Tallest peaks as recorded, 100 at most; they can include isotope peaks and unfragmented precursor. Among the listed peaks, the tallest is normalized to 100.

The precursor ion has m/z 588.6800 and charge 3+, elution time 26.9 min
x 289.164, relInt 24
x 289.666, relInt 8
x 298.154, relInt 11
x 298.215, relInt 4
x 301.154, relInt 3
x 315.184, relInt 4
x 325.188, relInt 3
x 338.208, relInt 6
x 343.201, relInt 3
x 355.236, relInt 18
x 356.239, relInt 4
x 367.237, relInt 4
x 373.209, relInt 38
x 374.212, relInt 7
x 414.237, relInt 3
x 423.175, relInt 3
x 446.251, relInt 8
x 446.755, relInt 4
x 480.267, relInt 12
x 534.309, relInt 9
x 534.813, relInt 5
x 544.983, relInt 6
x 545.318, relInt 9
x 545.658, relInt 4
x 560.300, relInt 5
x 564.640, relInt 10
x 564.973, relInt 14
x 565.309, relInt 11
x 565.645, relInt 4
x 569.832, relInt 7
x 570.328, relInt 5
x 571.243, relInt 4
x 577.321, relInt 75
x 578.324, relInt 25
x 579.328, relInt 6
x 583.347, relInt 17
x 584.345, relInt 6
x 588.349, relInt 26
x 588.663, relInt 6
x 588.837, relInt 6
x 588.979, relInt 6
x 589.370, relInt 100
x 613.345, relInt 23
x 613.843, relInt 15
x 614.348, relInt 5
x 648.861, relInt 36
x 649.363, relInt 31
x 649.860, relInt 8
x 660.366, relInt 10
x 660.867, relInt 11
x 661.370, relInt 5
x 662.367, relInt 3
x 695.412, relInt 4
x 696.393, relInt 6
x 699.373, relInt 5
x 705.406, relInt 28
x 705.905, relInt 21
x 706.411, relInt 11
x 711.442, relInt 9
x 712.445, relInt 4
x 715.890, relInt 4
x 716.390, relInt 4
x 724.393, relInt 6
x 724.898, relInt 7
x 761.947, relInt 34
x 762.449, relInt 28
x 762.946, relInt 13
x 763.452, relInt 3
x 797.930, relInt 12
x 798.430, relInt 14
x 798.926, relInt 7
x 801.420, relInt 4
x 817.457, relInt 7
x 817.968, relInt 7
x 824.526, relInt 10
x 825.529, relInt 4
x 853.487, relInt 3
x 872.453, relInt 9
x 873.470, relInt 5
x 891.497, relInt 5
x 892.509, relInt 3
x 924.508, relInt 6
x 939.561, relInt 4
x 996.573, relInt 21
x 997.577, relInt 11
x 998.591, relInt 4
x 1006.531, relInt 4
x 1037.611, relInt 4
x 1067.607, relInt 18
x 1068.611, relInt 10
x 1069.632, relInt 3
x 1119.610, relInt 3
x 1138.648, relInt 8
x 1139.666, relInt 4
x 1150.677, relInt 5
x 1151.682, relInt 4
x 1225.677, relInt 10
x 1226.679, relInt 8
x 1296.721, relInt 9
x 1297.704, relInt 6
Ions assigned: y3 (373.209), y5 (583.347), y6 (711.442), y7 (824.526), y8 (939.561), y9 (996.573), y10 (1067.607), y10++ (534.309), y11 (1138.648), y11++ (569.832), y12 (1225.677), y12++ (613.345), y13 (1296.721), y13++ (648.861), y14++ (705.406), y15++ (761.947), b3 (355.236), y14-H2O++ (696.393), y16-NH3++ (817.457), b3-NH3 (338.208), int. LLA (298.215), int. ASAA (301.154), int. LASA (343.201), int. GDIK (414.237), b3 13C (356.239), y3 13C (374.212), y10++ 13C (534.813), y11++ 13C (570.328), y5 13C (584.345), y12++ 13C (613.843), y12++ 13C2 (614.348), y13++ 13C (649.363), y13++ 13C2 (649.860), y14++ 13C (705.905), y14++ 13C2 (706.411), y6 13C (712.445), y15++ 13C (762.449), y15++ 13C2 (762.946), y15++ 13C3 (763.452), y7 13C (825.529), y9 13C (997.577), y10 13C (1068.611), y12 13C (1226.679)
Leading candidate: LQLLASAAGDIKPIPEK 99%
Molecular formula: C80H138N20O24
Observed mass: 1763.018 Da
Likely interfering peptide: APFQTVLDWKPPHAR, 3+, precursor 588.32. Ions: y4 (480.267), y5 (577.321), b8 (872.453), y7 (891.497), y8 (1006.531), y9 (1119.610)

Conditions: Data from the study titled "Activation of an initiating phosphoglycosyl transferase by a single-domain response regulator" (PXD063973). Sample organism: Myxococcus xanthus DK 1622. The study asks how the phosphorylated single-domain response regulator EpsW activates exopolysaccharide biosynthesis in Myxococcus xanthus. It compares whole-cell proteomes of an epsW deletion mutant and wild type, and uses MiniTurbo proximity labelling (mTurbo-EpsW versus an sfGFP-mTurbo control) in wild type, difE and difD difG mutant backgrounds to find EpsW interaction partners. Sample details: strain: DK1622 background; material: cells. Proteins were subjected to digestion with trypsin. Mass spectrometer Orbitrap Exploris 480, fragmentation HCD.